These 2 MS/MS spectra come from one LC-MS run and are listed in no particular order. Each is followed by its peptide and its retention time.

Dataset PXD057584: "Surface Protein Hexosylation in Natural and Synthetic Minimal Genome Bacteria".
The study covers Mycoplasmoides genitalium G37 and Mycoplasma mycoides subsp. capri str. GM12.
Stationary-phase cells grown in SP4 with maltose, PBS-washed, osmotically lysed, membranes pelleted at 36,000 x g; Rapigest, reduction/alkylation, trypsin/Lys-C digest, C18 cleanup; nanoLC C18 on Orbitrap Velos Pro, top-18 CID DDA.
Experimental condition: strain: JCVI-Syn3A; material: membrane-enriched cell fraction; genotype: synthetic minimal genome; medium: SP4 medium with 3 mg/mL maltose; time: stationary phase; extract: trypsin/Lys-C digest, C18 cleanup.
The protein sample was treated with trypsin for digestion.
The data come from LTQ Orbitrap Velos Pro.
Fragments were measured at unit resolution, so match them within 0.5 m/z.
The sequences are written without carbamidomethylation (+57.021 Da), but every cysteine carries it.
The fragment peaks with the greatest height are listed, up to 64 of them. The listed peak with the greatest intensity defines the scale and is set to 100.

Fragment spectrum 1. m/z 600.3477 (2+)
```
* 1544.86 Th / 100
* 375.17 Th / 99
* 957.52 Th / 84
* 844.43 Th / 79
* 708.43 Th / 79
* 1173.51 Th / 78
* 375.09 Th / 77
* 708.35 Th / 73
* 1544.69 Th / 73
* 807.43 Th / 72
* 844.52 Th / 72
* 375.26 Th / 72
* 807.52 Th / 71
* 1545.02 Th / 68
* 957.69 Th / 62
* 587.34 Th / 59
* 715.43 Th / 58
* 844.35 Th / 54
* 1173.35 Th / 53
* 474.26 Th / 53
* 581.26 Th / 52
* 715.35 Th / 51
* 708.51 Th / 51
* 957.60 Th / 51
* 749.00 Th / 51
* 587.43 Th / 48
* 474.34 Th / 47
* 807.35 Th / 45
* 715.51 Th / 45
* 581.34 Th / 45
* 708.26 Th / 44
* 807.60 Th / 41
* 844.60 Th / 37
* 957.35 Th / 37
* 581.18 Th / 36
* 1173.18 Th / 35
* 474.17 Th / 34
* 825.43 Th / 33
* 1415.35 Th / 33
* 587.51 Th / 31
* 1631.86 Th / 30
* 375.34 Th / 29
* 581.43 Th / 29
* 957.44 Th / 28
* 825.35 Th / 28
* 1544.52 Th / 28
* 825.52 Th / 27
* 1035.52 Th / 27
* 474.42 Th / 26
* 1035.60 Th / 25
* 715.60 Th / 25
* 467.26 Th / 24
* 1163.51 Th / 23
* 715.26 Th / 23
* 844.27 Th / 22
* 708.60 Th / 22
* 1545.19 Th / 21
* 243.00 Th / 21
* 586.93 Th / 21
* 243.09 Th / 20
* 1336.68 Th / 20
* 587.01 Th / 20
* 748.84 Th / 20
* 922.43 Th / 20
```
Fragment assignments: 375.17 [y3]; 474.26 [y4]; 587.34 [y5]; 715.43 [y6]; 844.43 [y7]; 957.52 [y8]; 243.00 [b2]; 825.43 [b7]; 467.26 [b4-H2O]; 708.35 [b6-H2O]; 807.43 [b7-H2O]; 922.43 [b8-H2O]; 1035.52 [b9-H2O]
Leading candidate: ELLEQLVDIK
Match probability: 99%
Also possible: none
RT: 89.1 min

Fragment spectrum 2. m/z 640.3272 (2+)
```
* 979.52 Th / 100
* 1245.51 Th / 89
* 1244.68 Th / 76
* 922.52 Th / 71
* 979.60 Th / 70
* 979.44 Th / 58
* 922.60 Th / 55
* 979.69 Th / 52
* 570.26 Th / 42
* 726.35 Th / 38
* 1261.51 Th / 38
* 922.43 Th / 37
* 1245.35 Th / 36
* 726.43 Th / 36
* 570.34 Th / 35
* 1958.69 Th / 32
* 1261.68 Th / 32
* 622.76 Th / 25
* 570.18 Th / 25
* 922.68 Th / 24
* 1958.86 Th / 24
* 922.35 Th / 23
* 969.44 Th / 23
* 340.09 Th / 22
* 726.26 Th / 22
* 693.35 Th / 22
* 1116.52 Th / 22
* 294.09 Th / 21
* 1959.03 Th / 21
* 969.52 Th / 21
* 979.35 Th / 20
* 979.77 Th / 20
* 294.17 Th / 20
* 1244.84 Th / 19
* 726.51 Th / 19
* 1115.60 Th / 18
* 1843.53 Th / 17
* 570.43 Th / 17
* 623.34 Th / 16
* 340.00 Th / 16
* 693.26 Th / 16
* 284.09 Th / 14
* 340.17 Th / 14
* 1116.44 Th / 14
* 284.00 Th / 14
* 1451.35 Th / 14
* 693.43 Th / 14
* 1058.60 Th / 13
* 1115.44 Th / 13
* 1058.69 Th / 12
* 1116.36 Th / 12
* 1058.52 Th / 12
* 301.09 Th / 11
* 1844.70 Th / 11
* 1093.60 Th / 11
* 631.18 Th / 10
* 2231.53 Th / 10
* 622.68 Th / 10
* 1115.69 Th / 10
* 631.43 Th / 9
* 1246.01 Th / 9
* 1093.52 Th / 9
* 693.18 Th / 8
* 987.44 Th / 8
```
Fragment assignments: 294.09 [y2]; 570.26 [y4]; 726.35 [y6]; 922.52 [y8]; 979.52 [y9]; 1093.60 [y10]; 301.09 [b2]; 284.09 [b2-NH3]; 340.09 [b3-H2O]; 693.35 [b7-NH3]; 969.44 [b9-NH3]; 1115.60 [b10-H2O]; 1116.52 [b10-NH3]; 631.18 [precursor-H2O²⁺]
Leading candidate: WNGPVGVFEFK
Match probability: 99%
Also possible: none
RT: 89.2 min